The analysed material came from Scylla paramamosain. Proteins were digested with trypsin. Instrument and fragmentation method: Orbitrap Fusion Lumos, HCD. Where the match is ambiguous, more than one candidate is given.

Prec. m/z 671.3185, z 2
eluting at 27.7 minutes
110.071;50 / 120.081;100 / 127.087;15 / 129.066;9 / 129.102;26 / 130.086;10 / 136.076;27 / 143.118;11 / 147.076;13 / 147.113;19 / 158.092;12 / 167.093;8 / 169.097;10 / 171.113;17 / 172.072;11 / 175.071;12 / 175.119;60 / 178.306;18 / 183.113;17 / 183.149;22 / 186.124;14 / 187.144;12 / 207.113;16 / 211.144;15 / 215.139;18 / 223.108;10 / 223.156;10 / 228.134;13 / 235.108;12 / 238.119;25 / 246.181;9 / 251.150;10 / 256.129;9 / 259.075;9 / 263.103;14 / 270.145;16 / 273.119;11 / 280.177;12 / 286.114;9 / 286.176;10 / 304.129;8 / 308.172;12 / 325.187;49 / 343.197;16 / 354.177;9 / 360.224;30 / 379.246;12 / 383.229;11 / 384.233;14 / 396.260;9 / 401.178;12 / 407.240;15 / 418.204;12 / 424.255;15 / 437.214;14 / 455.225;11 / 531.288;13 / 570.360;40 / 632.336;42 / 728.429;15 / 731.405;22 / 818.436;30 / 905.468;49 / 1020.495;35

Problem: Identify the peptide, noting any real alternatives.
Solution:
1. SSFDSSVTIQDR	near certain

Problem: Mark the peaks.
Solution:
| m/z | ion |
|---|---|
| 175.12 | y1 +R |
| 418.20 | y3 +QD |
| 531.29 | y4 +I |
| 632.34 | y5 +T |
| 731.41 | y6 +V |
| 818.44 | y7 +S |
| 905.47 | y8 +S |
| 1020.50 | y9 +D |
| 175.07 | b2 +SS |
| 158.09 | y1-NH3 |
| 273.12 | y2-NH3 |
| 401.18 | y3-NH3 |
| 304.13 | b3-H2O |
| 147.08 | a2 |
| 325.19 | internal TIQ-H2O |
| 343.20 | internal TIQ |
| 120.08 | immonium F |